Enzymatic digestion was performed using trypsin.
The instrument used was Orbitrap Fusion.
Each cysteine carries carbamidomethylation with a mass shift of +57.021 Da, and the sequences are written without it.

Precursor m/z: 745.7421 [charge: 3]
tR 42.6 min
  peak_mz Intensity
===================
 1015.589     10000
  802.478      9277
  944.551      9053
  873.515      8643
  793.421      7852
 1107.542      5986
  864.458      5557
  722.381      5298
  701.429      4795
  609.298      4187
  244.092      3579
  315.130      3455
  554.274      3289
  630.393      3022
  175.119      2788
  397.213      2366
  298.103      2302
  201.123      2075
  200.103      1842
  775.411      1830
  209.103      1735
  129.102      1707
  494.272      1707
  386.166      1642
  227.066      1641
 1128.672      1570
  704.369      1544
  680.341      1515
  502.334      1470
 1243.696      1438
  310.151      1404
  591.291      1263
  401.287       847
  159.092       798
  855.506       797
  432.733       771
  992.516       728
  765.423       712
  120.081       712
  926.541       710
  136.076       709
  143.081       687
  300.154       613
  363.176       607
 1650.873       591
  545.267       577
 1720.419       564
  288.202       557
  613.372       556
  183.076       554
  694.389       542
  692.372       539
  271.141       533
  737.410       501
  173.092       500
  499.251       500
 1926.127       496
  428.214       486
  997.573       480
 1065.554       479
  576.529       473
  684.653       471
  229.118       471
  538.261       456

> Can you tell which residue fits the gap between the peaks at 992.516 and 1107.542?
The two peaks differ by 115.026; this matches aspartate (D), residue mass 115.027.

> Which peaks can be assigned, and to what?
143.081 -> internal AA | 173.092 -> internal TA | 175.119 -> y1 | 200.103 -> internal AQ | 201.123 -> internal LD-CO | 209.103 -> b2 | 229.118 -> internal LD | 244.092 -> internal QD | 271.141 -> internal AAQ | 288.202 -> y2 | 300.154 -> internal ALD | 310.151 -> b3 | 315.130 -> internal AQD | 363.176 -> b4-H2O | 386.166 -> internal AAQD | 397.213 -> b8(2+) | 401.287 -> y3 | 428.214 -> internal AQDL | 432.733 -> b9(2+) | 494.272 -> b5 | 502.334 -> y4 | 545.267 -> b11-H2O(2+) | 554.274 -> b11(2+) | 591.291 -> b6-H2O | 609.298 -> b6 | 613.372 -> y5-NH3 | 630.393 -> y5 | 694.389 -> a7 | 701.429 -> y6 | 704.369 -> b7-H2O | 722.381 -> b7 | 765.423 -> a8 | 775.411 -> b8-H2O | 793.421 -> b8 | 802.478 -> y7 | 855.506 -> y8-H2O | 864.458 -> b9 | 873.515 -> y8 | 926.541 -> y9-H2O | 944.551 -> y9 | 992.516 -> b10 | 997.573 -> y10-H2O | 1015.589 -> y10 | 1107.542 -> b11 | 1128.672 -> y11 | 1243.696 -> y12

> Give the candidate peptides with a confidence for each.
* AHTALDLAAQDLAAATAQTLLR	confident, 98%

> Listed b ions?
b2, b3, b5, b6, b7, b8, b9, b10 and b11.

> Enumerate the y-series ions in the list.
y1, y2, y3, y4, y5, y6, y7, y8, y9, y10, y11 and y12.

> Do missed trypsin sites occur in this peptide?
Zero missed sites.

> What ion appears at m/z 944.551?
The ion at m/z 944.551 is y9, corresponding to the last 9 residues (AATAQTLLR), charge 1+.